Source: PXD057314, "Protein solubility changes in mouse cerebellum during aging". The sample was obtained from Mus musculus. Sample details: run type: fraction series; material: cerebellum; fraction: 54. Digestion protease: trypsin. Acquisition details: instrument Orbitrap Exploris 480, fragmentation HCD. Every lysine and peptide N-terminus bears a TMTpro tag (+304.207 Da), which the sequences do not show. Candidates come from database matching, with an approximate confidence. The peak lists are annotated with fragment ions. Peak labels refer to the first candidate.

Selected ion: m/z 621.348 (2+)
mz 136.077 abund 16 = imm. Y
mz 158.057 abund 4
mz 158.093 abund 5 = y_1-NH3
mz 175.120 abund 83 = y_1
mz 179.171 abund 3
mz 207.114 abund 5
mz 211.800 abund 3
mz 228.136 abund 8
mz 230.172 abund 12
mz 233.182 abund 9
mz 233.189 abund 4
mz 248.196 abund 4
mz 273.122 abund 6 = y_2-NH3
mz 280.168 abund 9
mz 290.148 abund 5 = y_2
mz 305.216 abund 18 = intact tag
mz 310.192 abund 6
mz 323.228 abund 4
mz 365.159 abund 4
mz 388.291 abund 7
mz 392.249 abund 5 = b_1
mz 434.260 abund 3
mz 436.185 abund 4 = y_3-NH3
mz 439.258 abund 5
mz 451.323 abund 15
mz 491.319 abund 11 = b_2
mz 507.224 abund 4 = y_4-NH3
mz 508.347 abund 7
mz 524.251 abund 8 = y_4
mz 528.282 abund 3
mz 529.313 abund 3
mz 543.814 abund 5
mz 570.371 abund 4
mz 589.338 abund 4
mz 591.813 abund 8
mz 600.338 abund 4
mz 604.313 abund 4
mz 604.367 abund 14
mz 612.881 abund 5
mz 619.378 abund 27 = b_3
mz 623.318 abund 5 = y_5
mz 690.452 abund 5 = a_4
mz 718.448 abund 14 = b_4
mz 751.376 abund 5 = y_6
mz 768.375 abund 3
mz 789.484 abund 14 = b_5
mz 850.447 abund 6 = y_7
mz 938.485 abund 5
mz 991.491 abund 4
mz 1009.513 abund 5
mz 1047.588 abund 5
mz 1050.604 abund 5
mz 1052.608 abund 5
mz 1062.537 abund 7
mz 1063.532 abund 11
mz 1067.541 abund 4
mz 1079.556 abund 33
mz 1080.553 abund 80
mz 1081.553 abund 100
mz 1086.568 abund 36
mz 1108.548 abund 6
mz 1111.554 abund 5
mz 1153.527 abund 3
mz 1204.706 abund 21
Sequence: SVQVAYDR
Reliability: near certain
Mods: only the fixed ones
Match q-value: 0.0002
Taxon: Mus musculus
Order not shown by the fragments: none